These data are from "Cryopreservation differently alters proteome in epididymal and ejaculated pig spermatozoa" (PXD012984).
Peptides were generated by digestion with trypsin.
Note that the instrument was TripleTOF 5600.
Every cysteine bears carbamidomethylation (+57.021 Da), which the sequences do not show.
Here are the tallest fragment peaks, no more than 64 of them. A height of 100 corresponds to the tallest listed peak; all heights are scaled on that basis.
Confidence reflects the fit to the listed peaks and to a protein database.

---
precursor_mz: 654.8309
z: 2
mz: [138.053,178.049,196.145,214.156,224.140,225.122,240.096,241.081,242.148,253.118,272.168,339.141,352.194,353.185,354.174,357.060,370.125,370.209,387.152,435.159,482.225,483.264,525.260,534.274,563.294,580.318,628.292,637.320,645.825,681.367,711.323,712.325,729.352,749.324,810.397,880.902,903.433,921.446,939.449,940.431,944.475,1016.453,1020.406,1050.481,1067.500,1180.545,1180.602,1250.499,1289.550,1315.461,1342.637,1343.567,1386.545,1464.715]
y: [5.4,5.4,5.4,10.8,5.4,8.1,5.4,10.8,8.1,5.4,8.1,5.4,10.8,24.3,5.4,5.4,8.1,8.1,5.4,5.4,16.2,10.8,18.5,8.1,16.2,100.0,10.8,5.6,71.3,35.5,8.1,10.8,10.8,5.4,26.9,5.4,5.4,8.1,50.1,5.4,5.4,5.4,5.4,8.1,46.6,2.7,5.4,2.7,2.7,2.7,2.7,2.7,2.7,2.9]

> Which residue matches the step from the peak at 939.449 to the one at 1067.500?
Peak-to-peak difference 128.051; matches glutamine (Q), residue mass 128.059.

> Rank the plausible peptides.
QLQEETPPGGPR
Reliability: secure
Next best: none

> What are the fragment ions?
y2 = 272.168, y5 = 483.264, y6 = 580.318, y7 = 681.367, y8 = 810.397, y9 = 939.449, y10 = 1067.500, y11 = 1180.602, b2 = 242.148, b3 = 370.209, b5 = 628.292, b6 = 729.352, y6-17 = 563.294, y9-18 = 921.446, y10-17 = 1050.481, y10-18^2 = 525.260, b2-18 = 224.140, b2-17 = 225.122, b3-18 = 352.194, b3-17 = 353.185, b4-17 = 482.225, b6-18 = 711.323, b6-17 = 712.325, a2 = 214.156, prec-18^2 = 645.825, internal QEE = 387.152